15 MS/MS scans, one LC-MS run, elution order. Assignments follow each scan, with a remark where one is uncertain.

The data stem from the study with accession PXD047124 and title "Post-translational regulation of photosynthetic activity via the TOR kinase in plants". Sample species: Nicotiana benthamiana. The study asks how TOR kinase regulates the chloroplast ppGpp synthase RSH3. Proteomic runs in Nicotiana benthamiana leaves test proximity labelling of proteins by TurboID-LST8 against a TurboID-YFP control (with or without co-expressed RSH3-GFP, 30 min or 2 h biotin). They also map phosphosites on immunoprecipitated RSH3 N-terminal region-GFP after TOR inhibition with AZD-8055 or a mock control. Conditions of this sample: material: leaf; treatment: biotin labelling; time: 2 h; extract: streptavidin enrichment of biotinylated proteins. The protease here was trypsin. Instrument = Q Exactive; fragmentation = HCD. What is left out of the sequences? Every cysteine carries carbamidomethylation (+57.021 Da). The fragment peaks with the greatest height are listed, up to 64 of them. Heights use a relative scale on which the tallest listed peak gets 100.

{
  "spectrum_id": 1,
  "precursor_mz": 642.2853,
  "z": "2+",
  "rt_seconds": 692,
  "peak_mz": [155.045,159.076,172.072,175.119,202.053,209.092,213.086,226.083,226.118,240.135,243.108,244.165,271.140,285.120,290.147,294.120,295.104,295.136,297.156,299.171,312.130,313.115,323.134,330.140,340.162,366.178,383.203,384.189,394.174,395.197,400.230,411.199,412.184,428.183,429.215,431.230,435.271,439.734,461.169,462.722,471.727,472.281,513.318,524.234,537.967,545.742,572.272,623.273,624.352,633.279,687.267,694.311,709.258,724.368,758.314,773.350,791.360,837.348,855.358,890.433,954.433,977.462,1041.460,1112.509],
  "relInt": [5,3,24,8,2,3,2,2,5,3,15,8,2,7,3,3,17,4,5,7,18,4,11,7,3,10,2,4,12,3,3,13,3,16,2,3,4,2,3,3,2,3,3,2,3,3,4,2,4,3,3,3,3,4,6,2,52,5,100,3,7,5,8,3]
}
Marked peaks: b_2-NH3+ 155.05, internal AS 159.08, b_2+ 172.07, b_3-NH3+ 226.08, b_3+ 243.11, b_4-H2O+ 312.13, b_4-NH3+ 313.12, b_4+ 330.14, y_3+ 395.20, b_5-H2O+ 411.20, b_5-NH3+ 412.18, y_7++ 428.18, b_5+ 429.22, internal PAM(+31.99)E 461.17, y_4+ 524.23, y_5-CH4SO+ 623.27, parent-H2O++ 633.28, y_5+ 687.27, y_6-CH4SO+ 694.31, internal PAM(+31.99)EM(+15.99)T 709.26, y_6+ 758.31, y_7-CH4SO+ 791.36, y_7-H2O+ 837.35, y_7+ 855.36, y_8-CH4SO+ 890.43, y_8+ 954.43, y_9-CH4SO+ 977.46, y_9+ 1041.46, y_10+ 1112.51
Matches:
1. GNASVPAM(+31.99)EM(+15.99)TK 90%
PTMs: dioxidation on M8 and oxidation on M10; Elemental formula: C50H86N14O21S2; Explained intensity: 66%

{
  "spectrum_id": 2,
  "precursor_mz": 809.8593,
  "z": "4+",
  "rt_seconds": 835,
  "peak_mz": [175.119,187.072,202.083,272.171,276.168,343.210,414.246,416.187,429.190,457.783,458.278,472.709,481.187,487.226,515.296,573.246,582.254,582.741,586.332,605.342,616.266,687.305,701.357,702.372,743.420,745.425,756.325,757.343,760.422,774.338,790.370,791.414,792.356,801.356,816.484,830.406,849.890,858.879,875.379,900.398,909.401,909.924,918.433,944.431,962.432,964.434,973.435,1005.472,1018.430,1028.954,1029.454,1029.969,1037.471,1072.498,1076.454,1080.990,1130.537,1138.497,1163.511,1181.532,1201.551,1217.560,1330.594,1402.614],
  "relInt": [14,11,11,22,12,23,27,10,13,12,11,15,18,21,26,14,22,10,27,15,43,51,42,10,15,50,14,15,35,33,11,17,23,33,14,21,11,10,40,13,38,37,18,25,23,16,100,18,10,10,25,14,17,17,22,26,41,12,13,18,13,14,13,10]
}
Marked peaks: -
Matches: none found

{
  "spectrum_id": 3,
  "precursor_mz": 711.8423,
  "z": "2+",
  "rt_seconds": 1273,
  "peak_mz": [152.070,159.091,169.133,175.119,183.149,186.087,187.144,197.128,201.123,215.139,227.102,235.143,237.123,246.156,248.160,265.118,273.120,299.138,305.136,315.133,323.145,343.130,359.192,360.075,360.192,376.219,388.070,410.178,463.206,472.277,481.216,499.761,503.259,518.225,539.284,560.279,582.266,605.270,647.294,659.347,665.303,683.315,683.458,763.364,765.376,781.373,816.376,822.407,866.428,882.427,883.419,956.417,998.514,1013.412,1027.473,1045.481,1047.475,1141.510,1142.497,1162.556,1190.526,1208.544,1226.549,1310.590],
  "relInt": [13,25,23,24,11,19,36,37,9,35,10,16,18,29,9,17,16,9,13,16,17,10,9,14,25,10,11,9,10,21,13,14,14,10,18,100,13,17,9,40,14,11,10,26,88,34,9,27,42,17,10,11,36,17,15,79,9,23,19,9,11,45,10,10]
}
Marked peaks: a_2+ 187.14, b_2-H2O+ 197.13, b_2+ 215.14, y_2+ 248.16, y_3-NH3+ 359.19, b_3-H2O+ 360.19, y_3+ 376.22, y_4+ 539.28, y_6-H2O+ 763.36, y_6+ 781.37, y_7+ 882.43, y_8-H2O+ 1027.47, y_8+ 1045.48, b_8+ 1047.48, y_9-H2O+ 1190.53, y_9+ 1208.54
Matches:
1. LTYYTP(+15.99)EYQTK 60%
2. none of these 40%

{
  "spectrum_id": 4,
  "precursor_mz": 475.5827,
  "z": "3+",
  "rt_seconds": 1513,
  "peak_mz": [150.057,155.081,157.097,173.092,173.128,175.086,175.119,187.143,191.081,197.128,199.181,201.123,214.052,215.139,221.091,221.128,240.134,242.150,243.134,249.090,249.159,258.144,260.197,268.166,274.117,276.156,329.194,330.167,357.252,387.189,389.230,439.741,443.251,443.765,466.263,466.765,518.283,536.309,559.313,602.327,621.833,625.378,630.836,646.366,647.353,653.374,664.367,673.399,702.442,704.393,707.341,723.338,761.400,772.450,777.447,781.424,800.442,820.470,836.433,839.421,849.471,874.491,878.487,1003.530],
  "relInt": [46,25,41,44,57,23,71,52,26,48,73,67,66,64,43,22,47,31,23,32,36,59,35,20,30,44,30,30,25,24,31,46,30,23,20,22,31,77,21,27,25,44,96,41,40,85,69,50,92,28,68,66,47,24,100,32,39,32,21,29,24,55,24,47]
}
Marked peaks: b_2+ 221.09, y_2-H2O+ 258.14, y_2+ 276.16, y_3-H2O+ 387.19, y_4+ 518.28, y_10++ 602.33, y_11-H2O++ 621.83, y_11++ 630.84, y_6+ 761.40, y_7+ 874.49, y_8+ 1003.53
Matches:
1. YGSLELDKLEEK picked at isotope +1 99%
PTMs: none; Elemental formula: C63H102N14O23; Explained intensity: 18%

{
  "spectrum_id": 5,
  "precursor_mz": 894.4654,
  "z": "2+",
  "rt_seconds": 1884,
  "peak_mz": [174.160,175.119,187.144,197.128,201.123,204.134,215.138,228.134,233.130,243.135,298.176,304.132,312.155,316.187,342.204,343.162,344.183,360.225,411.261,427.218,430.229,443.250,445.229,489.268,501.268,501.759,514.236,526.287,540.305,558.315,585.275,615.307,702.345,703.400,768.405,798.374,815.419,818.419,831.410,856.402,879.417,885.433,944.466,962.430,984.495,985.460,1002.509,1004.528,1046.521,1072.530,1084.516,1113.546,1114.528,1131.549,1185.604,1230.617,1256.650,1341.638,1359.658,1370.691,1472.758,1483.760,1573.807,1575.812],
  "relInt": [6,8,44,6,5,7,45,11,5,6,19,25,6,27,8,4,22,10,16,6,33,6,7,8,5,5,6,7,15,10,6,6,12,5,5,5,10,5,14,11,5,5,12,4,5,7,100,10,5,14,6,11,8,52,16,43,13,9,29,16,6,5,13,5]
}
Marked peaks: y_2+ 204.13, b_3+ 304.13, y_4+ 430.23, y_5+ 501.27, b_5-NH3+ 514.24, b_6-NH3+ 585.28, y_6+ 615.31, y_7+ 702.35, y_8+ 815.42, parent-NH3++ 885.43, y_9+ 944.47, y_10+ 1072.53, y_11+ 1185.60, y_12+ 1256.65, y_13+ 1370.69, y_14+ 1483.76
Matches:
1. VGM(+15.99)INALQELSNAPEGK picked at isotope +1 90%
PTMs: oxidation on M3; Elemental formula: C75H127N21O27S; Explained intensity: 22%

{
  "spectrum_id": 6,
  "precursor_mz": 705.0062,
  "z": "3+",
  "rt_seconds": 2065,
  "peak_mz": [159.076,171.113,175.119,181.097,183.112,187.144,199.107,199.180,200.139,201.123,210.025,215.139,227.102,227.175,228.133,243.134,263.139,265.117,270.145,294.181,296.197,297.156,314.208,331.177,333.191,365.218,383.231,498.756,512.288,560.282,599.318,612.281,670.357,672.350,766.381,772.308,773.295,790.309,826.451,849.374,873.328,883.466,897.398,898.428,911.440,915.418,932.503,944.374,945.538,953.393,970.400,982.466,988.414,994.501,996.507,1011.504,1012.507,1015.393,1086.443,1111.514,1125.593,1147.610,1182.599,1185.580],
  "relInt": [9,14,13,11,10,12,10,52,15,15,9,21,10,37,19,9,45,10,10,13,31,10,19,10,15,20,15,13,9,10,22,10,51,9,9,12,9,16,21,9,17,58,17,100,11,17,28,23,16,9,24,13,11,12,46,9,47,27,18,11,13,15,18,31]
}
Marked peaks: b_2+ 159.08, y_3++ 183.11, internal GVA 228.13, y_2+ 294.18, y_3+ 365.22, y_4+ 512.29, y_5+ 599.32, y_6+ 670.36, b_8-H2O+ 772.31, b_8-NH3+ 773.30, b_8+ 790.31, y_8+ 826.45, y_9+ 883.47, b_10-H2O+ 970.40, b_10+ 988.41, y_10-H2O+ 994.50, y_10+ 1012.51, y_11+ 1125.59
Matches:
1. GTGTANQCPTIEGGVASFAFK 99%
PTMs: only the fixed ones; Elemental formula: C91H141N25O31S; Explained intensity: 30%

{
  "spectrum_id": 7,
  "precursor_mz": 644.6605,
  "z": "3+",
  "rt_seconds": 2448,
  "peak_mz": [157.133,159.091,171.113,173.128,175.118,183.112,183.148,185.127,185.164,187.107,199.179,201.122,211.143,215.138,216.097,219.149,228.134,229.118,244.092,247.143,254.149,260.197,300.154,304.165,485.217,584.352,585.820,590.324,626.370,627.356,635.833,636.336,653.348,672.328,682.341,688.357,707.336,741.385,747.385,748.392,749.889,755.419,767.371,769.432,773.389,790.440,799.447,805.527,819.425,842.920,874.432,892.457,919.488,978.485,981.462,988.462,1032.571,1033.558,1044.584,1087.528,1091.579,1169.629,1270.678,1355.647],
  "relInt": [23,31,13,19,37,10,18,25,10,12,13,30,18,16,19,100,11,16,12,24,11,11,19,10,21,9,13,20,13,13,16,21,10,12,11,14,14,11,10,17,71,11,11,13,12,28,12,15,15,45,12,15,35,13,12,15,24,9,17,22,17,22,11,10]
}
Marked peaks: y_1+ 175.12, a_2+ 219.15, b_2+ 247.14, b_3+ 304.17, y_6+ 590.32, y_12++ 635.83, y_12++ iso1 636.34, y_14-NH3++ 741.39, y_14++ 749.89, y_8+ 790.44, y_16++ 842.92, y_17++ 892.46, y_9+ 919.49, y_10+ 1032.57, y_11+ 1169.63, y_12+ 1270.68
Matches:
1. FVGEPMTHLESIASSAVR picked at isotope +1 99%
PTMs: none; Elemental formula: C84H135N23O27S; Explained intensity: 41%

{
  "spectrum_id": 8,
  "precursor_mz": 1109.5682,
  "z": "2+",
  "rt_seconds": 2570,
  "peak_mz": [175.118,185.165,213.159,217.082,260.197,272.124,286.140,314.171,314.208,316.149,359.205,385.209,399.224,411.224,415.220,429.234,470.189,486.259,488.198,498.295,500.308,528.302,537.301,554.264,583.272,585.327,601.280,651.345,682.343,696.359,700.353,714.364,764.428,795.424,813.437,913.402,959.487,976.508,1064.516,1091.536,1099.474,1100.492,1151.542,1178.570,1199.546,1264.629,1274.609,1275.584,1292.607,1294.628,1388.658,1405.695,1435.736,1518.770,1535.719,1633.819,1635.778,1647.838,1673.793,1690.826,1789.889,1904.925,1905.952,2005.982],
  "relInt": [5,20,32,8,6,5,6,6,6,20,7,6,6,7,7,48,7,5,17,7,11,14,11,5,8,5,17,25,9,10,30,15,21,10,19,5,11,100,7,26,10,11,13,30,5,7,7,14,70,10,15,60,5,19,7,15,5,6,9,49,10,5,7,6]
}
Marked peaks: -
Matches: no reliable match

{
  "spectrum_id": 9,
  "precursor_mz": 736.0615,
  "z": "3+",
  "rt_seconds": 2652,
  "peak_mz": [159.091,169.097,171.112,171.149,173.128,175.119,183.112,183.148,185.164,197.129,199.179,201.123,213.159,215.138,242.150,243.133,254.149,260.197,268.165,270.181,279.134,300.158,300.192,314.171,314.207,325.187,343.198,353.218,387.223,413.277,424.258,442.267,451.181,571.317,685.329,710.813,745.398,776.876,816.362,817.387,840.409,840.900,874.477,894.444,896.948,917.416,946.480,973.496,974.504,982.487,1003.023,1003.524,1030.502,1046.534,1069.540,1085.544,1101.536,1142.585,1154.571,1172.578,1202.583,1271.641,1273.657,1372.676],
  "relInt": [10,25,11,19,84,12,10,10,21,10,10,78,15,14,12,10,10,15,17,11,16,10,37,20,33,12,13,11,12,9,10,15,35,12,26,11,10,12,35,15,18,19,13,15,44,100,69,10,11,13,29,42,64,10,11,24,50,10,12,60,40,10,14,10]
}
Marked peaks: a_2+ 173.13, b_2-H2O+ 183.11, b_2+ 201.12, y_2+ 260.20, b_3+ 314.21, b_4+ 413.28, y_13++ 840.41, y_14++ 896.95, y_15++ 946.48, b_16++ 973.50, y_16++ 1003.02, y_16++ iso1 1003.52
Matches:
1. SLIVLQENRDEFMQELIK picked at isotope +1 75%
2. none of these 25%

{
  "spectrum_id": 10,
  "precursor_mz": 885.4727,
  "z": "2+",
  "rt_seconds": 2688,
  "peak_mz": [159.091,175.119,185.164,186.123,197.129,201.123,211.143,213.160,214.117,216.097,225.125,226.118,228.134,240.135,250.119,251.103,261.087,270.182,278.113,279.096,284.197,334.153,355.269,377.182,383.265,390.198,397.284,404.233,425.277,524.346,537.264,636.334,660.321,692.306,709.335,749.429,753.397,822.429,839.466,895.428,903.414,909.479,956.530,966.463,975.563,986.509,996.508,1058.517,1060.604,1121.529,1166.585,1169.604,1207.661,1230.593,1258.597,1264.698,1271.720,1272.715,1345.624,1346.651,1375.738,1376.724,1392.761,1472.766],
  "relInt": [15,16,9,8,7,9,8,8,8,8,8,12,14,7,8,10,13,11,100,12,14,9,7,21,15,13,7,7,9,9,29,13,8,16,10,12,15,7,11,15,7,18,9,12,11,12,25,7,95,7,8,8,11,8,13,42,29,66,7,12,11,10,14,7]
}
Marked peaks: internal LV-CO 185.16, internal NV-CO 186.12, internal LV 213.16, internal NV 214.12, internal VQ 228.13, a_2+ 250.12, b_2-NH3+ 261.09, b_2+ 278.11, b_3+ 377.18, y_4+ 390.20, internal PTIL 425.28, internal PTILV 524.35, y_5+ 537.26, y_6+ 636.33, b_6-NH3+ 692.31, b_6+ 709.34, y_7+ 749.43, y_10+ 1060.60, y_11+ 1207.66, y_12+ 1264.70, y_13-NH3+ 1375.74, y_13+ 1392.76
Matches:
1. YNVQGFPTILVFGADK picked at isotope +1 99%
PTMs: none; Elemental formula: C84H125N19O23; Explained intensity: 48%

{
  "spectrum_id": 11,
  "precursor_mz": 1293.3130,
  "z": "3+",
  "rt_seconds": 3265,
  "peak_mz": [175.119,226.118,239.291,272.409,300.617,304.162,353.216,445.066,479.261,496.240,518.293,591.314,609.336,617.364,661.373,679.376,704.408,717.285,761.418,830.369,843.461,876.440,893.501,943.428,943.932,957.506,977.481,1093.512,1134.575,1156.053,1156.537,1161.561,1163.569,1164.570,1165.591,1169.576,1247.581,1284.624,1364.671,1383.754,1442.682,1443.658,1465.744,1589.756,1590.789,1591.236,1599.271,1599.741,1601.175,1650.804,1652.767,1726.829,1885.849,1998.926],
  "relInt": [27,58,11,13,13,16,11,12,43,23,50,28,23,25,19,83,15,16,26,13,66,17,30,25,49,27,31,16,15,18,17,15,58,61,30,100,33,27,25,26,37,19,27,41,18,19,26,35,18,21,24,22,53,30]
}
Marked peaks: y_1+ 175.12, y_2+ 304.16, y_8++ 479.26, internal PSPVD 496.24, y_4+ 518.29, y_5+ 617.36, y_7+ 843.46, b_9+ 893.50, y_17++ 943.43, y_17++ iso1 943.93, y_8+ 957.51, y_10+ 1169.58, y_23++ 1247.58, y_11+ 1284.62, b_13+ 1383.75, y_13+ 1442.68, y_17+ 1885.85, y_18+ 1998.93
Matches:
1. GVQPLLDAVVDYLPSPVDLPAM(+15.99)QGTDPDNPEVTIER picked at isotope +1 85%
2. none of these 15%
PTMs: oxidation on M22; Elemental formula: C170H270N42O59S; Explained intensity: 43%

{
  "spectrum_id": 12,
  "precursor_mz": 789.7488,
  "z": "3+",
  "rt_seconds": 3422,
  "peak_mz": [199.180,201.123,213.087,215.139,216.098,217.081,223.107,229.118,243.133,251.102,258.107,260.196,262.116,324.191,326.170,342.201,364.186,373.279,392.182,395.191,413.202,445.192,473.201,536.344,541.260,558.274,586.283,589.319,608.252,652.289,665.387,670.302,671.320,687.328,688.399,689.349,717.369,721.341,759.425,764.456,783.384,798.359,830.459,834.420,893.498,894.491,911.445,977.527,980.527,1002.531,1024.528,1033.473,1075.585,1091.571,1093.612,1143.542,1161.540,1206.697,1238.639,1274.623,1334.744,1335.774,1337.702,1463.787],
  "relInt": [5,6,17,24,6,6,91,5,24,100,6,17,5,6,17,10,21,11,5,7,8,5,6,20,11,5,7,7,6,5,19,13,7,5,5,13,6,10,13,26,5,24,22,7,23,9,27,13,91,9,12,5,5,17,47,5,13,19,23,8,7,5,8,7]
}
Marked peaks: internal LS 201.12, internal PD 213.09, internal SQ 216.10, internal SE 217.08, a_2+ 223.11, internal DL 229.12, b_2+ 251.10, internal QE 258.11, y_2+ 260.20, y_5-H2O++ 324.19, internal LPD 326.17, b_3+ 364.19, y_3+ 373.28, internal VEY 392.18, internal PDLS 413.20, internal SEVE 445.19, internal SQEQ 473.20, y_4+ 536.34, internal PDLSQ 541.26, y_5+ 665.39, internal PDLSQE 670.30, b_6+ 689.35, y_6+ 764.46, y_7+ 893.50, y_8+ 980.53, y_17++ 1002.53, b_9+ 1033.47, y_9+ 1093.61, b_10+ 1161.54, y_10+ 1206.70, b_11+ 1274.62, y_11+ 1334.74, y_12+ 1463.79
Matches:
1. SYLPDLSQEQLLSEVEYLLK 99%
PTMs: none; Elemental formula: C108H171N23O36; Explained intensity: 66%; Cleavage: one end was not made by the enzyme

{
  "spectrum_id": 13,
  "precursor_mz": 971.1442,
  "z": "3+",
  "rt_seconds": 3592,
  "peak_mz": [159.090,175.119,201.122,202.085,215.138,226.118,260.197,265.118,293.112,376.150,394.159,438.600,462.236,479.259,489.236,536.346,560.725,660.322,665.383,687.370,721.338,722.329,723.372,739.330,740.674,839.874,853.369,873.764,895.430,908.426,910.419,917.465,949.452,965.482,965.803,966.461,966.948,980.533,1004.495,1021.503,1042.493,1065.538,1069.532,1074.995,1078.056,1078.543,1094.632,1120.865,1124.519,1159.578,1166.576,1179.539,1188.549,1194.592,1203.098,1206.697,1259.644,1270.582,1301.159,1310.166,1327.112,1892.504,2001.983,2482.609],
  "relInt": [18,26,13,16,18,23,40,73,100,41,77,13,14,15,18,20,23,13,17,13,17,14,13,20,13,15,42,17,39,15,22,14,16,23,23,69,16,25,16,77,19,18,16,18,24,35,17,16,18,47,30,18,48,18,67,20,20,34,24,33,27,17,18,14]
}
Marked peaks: internal LS 201.12, internal TL 215.14, y_2+ 260.20, a_2+ 265.12, b_2+ 293.11, b_3-H2O+ 376.15, b_3+ 394.16, b_4-H2O+ 489.24, y_4+ 536.35, y_5+ 665.38, b_6-H2O+ 739.33, b_8-H2O+ 949.45, parent-NH3+++ 965.48, y_8+ 980.53, y_17++ 1021.50, y_18-NH3++ 1069.53, y_18++ 1078.06, y_19++ 1159.58, y_20-NH3++ 1194.59, y_20++ 1203.10, y_10+ 1206.70, y_21++ 1259.64, y_22-H2O++ 1301.16, y_22++ 1310.17
Matches:
1. YETLSYLPDLSQEQLLSEVEYLLK with a calcium ion in place of two protons (+37.947 Da) (unlocalised) 40%
2. none of these 60%

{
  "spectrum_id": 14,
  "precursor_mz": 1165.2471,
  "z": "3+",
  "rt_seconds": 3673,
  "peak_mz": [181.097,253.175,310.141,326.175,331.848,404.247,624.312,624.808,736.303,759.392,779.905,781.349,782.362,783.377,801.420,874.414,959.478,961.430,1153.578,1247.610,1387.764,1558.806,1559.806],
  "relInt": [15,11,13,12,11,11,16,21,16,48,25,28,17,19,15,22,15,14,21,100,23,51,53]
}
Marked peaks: y_11++ 624.31, y_11++ iso1 624.81, y_7+ 759.39, y_14++ 779.91, b_7+ 781.35, y_8+ 874.41, y_11+ 1247.61, y_14+ 1558.81, y_14+ iso1 1559.81
Matches:
1. FSN(+0.98)GFNIPDLISQELGAEPTLPYLDPELTGDK picked at isotope +2 50%
2. FSNGFN(+0.98)IPDLISQELGAEPTLPYLDPELTGDK picked at isotope +2 10%
3. none of these 40%

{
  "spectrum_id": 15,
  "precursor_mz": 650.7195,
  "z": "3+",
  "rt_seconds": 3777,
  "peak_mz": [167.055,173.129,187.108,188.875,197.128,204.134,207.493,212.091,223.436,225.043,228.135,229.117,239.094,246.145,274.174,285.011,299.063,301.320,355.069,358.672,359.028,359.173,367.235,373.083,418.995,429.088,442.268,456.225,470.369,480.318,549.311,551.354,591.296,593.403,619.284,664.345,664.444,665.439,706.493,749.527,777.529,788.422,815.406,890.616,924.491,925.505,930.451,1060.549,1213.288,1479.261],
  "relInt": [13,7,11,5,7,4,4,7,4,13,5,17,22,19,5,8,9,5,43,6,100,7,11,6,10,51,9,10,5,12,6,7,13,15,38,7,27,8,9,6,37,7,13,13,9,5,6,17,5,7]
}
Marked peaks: y_2-H2O+ 228.14, y_2-NH3+ 229.12, y_2+ 246.15, internal PFN 359.17, internal PLGV 367.24, y_4+ 442.27, internal PPFN 456.23, b_5+ 480.32, b_6+ 593.40, b_7+ 706.49, a_8+ 749.53, b_8+ 777.53, b_9+ 890.62, y_9+ 1060.55
Matches:
1. IPLGVILAIPPFNYPVNL 90%
PTMs: none; Elemental formula: C97H152N20O22; Explained intensity: 27%; Cleavage: one end was not made by the enzyme